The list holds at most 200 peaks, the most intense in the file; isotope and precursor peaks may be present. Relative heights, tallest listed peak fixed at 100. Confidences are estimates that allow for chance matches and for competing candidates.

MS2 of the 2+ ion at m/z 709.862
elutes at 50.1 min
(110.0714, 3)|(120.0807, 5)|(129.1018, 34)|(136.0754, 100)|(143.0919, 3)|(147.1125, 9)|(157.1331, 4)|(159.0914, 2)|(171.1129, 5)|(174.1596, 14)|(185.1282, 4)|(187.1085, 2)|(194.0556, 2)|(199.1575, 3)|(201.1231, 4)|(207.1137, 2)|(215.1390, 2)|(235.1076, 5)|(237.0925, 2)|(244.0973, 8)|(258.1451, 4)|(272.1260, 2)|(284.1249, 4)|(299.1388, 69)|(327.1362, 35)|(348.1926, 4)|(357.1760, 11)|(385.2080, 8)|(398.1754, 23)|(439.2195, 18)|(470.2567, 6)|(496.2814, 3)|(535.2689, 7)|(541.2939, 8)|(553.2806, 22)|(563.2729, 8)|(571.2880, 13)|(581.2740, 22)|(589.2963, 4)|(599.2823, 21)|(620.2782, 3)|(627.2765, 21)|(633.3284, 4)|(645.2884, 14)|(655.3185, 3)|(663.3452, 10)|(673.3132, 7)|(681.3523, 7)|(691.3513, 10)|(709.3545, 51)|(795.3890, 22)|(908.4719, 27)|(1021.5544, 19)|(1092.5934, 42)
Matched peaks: y1 +K = 147.1125; y3 +YE = 439.2195; y5 +EI = 681.3523; y6 +N = 795.3890; y7 +L = 908.4719; y8 +L = 1021.5544; y9 +A = 1092.5934; b2 +YY = 327.1362; b3 +A = 398.1754; y1-18 = 129.1018; y2-18 = 258.1451; y4-17 = 535.2689; y5-18 = 663.3452; a2 = 299.1388; int. AL-28 = 157.1331; int. AL = 185.1282; int. YA-28 = 207.1137; int. YA = 235.1076; int. YAL = 348.1926; int. LNE = 357.1760; imm Y = 136.0754
Candidates:
1) YYALLNEIYEK: very strong
Calculated monoisotopic mass: 1417.7129 Da | Matched intensity: 61% | Precursor neutral mass: 1417.709 Da | Order taken from the database: E7-I8, Y9-E10

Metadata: The proteins underwent trypsin digestion.